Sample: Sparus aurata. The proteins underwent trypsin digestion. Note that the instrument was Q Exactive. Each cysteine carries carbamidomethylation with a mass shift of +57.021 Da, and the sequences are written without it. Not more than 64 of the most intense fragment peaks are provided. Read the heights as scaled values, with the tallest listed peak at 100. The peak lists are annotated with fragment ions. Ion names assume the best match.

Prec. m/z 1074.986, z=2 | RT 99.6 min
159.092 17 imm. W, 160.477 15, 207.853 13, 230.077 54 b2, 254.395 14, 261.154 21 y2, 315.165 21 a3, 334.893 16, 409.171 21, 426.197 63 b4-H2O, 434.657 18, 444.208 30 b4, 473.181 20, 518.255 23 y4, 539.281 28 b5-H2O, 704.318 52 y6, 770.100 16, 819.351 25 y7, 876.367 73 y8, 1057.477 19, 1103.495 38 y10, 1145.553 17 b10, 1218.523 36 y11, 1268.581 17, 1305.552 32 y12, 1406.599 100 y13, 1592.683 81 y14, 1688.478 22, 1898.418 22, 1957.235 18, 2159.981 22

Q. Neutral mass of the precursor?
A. 2147.957 Da. Working: subtract the proton mass 1.00728 from the m/z, then multiply by 2.

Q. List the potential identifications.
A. DNLTLWTSDVQGDGEEQNK, firm, 99%

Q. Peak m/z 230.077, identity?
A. m/z 230.077 corresponds to b2, i.e. the first 2 residues (DN), charge 1+.

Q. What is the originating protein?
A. 14-3-3 protein epsilon (LOC115593449, A0A671W001), residues 227 to 245.

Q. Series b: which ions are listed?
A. b2, b4 and b10.

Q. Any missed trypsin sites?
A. Zero missed sites.